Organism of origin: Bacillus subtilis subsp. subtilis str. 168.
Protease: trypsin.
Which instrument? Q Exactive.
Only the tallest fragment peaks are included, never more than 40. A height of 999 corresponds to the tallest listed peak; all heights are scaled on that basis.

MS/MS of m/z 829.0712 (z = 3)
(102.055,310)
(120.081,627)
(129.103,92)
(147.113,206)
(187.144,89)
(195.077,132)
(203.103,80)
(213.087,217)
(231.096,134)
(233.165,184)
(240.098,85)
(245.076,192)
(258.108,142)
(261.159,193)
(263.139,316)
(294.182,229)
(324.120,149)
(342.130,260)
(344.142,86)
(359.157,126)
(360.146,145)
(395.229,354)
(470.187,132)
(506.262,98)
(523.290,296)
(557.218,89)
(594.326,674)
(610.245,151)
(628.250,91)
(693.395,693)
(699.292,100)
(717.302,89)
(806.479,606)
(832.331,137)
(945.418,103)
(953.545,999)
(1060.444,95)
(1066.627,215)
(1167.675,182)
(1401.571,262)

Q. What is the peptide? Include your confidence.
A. ETEQSAADLDEETLFLVAQTFK (prob. 99%)

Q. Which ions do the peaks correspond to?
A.
- 102.055: a1
- 120.081: imm F
- 129.103: y1-H2O
- 147.113: y1
- 203.103: a2
- 213.087: b2-H2O
- 231.096: b2
- 233.165: int(LF-CO)
- 240.098: int(EQ-H2O)
- 245.076: int(DE)
- 258.108: int(EQ)
- 261.159: int(LF)
- 294.182: y2
- 342.130: b3-H2O
- 359.157: int(TEQ)
- 395.229: y3
- 470.187: b4-H2O
- 506.262: y4-NH3
- 523.290: y4
- 557.218: b5-H2O
- 594.326: y5
- 628.250: b6-H2O
- 693.395: y6
- 699.292: b7-H2O
- 717.302: b7
- 806.479: y7
- 832.331: b8
- 945.418: b9
- 953.545: y8
- 1060.444: b10
- 1066.627: y9
- 1167.675: y10
- 1401.571: b13-H2O

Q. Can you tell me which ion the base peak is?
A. m/z 953.545 is labelled y8, which refers to the last 8 residues (FLVAQTFK), charge 1+.

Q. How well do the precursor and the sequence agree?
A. We calculate m/z 829.0709, so the error is +0.4 ppm.